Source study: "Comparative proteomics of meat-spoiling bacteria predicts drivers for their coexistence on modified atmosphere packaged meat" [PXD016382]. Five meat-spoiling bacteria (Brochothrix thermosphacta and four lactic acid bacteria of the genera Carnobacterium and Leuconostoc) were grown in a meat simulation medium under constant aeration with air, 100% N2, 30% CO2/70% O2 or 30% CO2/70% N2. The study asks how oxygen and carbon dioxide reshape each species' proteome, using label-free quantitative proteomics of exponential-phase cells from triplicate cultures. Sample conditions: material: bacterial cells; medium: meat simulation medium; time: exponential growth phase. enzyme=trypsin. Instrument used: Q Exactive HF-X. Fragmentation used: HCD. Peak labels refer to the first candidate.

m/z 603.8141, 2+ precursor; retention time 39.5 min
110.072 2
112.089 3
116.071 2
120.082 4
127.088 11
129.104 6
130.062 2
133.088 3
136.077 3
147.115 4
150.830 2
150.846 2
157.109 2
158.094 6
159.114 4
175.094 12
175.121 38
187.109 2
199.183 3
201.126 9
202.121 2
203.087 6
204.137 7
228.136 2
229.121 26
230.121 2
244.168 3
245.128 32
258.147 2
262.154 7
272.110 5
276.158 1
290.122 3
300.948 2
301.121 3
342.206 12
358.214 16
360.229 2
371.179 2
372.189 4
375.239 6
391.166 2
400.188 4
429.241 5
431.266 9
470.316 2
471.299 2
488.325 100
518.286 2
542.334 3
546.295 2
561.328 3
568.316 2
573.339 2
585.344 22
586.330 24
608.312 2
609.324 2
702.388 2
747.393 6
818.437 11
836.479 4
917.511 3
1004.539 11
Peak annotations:
y1-H2O: 129.104
y1: 147.115
a2: 175.094
b2: 203.087
y2-H2O: 258.147
b3-H2O: 272.110
y2: 276.158
b3: 290.122
b4-H2O: 371.179
y4: 518.286
y6: 747.393
y7: 818.437
y8: 917.511
y9: 1004.539
ID: AMSVATQLEEK
Reliability: very likely, 90%
Modified residues: none; Formula: C50H87N13O19S; Monoisotopic mass: 1205.5962 Da; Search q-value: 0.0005; Specificity: one end was not made by the enzyme